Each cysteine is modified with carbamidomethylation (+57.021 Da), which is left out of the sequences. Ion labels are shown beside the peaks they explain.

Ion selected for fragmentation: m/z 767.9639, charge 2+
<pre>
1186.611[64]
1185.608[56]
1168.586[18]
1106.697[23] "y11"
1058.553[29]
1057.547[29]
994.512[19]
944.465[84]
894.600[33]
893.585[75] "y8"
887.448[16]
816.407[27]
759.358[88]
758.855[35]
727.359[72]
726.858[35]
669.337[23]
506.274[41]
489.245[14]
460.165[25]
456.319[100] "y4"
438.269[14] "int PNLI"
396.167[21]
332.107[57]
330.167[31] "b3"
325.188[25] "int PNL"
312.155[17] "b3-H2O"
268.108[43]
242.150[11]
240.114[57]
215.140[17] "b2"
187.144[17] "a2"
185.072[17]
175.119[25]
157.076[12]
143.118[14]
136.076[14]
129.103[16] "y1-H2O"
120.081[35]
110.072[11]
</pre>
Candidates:
#1 ITDVGGVPNLIPLVK - high, 90%
Modified residues: none | Explained intensity: 25% | Bonds covered: 5 of 14 | Source protein: Ester hydrolase C11orf54 homolog (zgc:85789, Q6NWE0) | Residues: 63-77 | Residues the ladder does not order: I1-T2, G5-V7, P8-I11, P12-K15

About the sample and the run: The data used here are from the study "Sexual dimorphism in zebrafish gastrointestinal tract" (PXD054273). Organism of origin: Danio rerio. Recorded for this sample: material: gastrointestinal tract. The peptides result from digestion with trypsin. Spectra were recorded on Q Exactive HF using HCD fragmentation.